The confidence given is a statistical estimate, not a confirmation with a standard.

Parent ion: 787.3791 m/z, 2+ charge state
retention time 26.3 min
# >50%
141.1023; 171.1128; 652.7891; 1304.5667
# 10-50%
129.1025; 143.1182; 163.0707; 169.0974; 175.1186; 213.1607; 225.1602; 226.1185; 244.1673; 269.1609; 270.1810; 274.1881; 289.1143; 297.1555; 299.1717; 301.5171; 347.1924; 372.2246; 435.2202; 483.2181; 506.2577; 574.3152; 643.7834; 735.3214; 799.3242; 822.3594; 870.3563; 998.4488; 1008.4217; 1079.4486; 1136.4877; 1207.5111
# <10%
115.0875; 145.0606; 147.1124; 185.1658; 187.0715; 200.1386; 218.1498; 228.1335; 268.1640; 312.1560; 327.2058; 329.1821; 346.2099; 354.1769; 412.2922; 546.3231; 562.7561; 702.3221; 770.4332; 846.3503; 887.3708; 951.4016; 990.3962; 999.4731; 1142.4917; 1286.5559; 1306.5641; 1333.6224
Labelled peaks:
y15²⁺: 652.7891
y15: 1304.5667
b2: 171.1128
internal PA-CO: 141.1023
internal PAG: 226.1185
y13: 1136.4877
internal PA: 169.0974
y11: 1008.4217
a2: 143.1182
internal PAGA: 297.1555
y6: 506.2577
y9: 822.3594
y5: 435.2202
y15-H2O²⁺: 643.7834
y14: 1207.5111
b3: 270.1810
y12: 1079.4486
internal LV: 213.1607
y8: 735.3214
internal PAGAGE: 483.2181
y2: 163.0707
y4-H2O: 289.1143
internal GE: 187.0715
internal PAGAG: 354.1769
internal LV-CO: 185.1658
y16²⁺: 702.3221
y10: 951.4016
y15-H2O: 1286.5559
internal AK: 200.1386
y2-H2O: 145.0606
internal VPA: 268.1640
Best candidate: GLVPAGAGESNDAKGSGS
Conf.: 99%
Modifications: none; Theoretical neutral mass: 1572.7380 Da; Share of listed intensity explained: 68%; Bonds covered: 12 of 17; Neutral mass: 1572.744 Da; Order not fixed by the main ion series: G1-L2, N11-D12, K14-S16, G17-S18

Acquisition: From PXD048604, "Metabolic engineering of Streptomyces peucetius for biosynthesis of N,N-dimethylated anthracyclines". The specimen is from Streptomyces peucetius subsp. caesius. For digestion, trypsin was used. The measurements used Q Exactive HF as the mass spectrometer and HCD for fragmentation.